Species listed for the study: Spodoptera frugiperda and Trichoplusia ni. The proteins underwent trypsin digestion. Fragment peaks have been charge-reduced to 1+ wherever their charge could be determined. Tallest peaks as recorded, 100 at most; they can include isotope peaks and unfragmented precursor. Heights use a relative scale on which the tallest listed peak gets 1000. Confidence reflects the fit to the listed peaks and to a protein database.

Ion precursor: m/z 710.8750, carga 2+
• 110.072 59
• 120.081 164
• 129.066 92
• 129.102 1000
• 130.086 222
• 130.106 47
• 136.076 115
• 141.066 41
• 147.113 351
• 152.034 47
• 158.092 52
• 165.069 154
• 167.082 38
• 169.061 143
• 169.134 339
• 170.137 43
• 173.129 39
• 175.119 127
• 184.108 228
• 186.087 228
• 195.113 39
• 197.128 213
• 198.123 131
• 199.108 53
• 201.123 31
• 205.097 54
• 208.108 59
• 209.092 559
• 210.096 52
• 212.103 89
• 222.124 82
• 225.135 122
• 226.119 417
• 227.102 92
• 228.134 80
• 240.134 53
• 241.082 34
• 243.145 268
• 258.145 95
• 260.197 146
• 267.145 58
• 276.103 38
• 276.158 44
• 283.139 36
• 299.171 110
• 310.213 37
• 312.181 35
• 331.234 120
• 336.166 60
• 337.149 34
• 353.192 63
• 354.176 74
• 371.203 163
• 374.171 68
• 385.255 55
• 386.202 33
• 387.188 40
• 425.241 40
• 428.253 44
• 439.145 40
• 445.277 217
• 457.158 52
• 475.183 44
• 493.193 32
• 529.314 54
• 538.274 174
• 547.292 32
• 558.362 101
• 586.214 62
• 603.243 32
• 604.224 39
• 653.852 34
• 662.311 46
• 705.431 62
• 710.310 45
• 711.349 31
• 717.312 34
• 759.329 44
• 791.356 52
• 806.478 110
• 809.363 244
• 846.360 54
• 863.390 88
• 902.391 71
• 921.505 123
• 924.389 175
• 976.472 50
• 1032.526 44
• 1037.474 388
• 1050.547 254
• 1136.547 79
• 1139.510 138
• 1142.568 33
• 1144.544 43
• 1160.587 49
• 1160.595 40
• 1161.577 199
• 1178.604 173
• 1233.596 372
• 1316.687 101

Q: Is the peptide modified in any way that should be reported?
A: No, none.

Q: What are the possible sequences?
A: NKQEDTFINAIK
Confidence: 0.99

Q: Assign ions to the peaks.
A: 129.102: y1-H2O, 226.119: b2-NH3, 147.113: y1, 243.145: b2, 1050.547: y9, 130.086: y1-NH3, 445.277: y4, 1161.577: y10-NH3, 1178.604: y10, 120.081: imm F, 371.203: b3, 260.197: y2, 921.505: y8, 225.135: b2-H2O, 331.234: y3, 299.171: internal INA, 806.478: y7, 558.362: y5, 863.390: b7, 354.176: b3-NH3, 353.192: b3-H2O, 705.431: y6, 846.360: b7-NH3, 976.472: b8, 130.106: y1-H2O M+1, 428.253: y4-NH3, 1160.595: y10-H2O, 653.852: y11(2+), 386.202: internal KQE, 493.193: internal EDTF

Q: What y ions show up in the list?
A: y1, y2, y3, y4, y5, y6, y7, y8, y9, y10 and y11.

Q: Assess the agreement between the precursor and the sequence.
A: Theoretical m/z = 710.8752, thus error = -0.2 ppm.